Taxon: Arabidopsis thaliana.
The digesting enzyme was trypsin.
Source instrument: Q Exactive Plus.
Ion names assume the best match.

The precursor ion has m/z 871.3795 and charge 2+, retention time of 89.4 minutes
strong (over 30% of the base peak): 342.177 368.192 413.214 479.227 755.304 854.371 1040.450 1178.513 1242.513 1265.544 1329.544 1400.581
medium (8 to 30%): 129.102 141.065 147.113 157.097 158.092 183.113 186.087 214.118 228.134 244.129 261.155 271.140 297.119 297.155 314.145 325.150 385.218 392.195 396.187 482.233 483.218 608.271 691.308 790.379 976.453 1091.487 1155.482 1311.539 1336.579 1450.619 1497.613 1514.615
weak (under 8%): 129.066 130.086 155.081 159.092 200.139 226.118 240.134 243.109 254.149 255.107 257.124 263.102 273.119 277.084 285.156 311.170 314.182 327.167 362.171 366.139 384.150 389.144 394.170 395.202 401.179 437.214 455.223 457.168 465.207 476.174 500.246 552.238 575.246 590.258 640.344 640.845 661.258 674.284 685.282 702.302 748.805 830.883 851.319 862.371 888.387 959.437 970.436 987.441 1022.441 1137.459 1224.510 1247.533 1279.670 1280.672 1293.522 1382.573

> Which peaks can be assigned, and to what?
y1 +K (147.113), y2 +N (261.155), y3 +M (392.195), y4 +S (479.227), y5 +E (608.271), y6 +M(ox) (755.304), y7 +V (854.371), y8 +W (1040.450), y9 +D (1155.482), y10 +S (1242.513), y11 +S (1329.544), y12 +A (1400.581), y13 +N (1514.615), b2 +AG (129.066), b3 +V (228.134), b4 +N (342.177), b5 +A (413.214), b6 +S (500.246), b8 +SD (702.302), b9 +W (888.387), b10 +V (987.441), y1-H2O (129.102), y1-NH3 (130.086), y2-NH3 (244.129), y5-H2O (590.258), y6-CH4SO (691.308), y7-CH4SO (790.379), y8-CH4SO (976.453), y8-H2O (1022.441), y9-CH4SO (1091.487), y9-H2O (1137.459), y10-CH4SO (1178.513), y10-H2O (1224.510), y11-CH4SO (1265.544), y11-H2O (1311.539), y12-CH4SO (1336.579), y12-H2O (1382.573), y13-CH4SO (1450.619), y13-H2O 2+ (748.805), b4-NH3 (325.150), b5-H2O (395.202), b5-NH3 (396.187), b6-H2O (482.233), b6-NH3 (483.218), b8-NH3 (685.282), b10-NH3 (970.436), a3 (200.139), a4 (314.182), a5 (385.218), p-H2O 2+ (862.371), int GV (157.097), int NA-CO (158.092), int NA (186.087), int VN (214.118), int NAS-H2O (255.107), int GVN (271.140), int NAS (273.119), int M(ox)E (277.084), int VNA (285.156), int SDW (389.144), int DWV (401.179), int SSDW (476.174), Imm-W (159.092)

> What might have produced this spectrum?
AGVNASSDWVM(ox)ESMNK (prob. 0.99)

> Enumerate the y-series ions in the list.
y1, y2, y3, y4, y5, y6, y7, y8, y9, y10, y11, y12 and y13.

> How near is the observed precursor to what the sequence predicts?
Since the calculated m/z is 871.3796, the error works out to -0.2 ppm.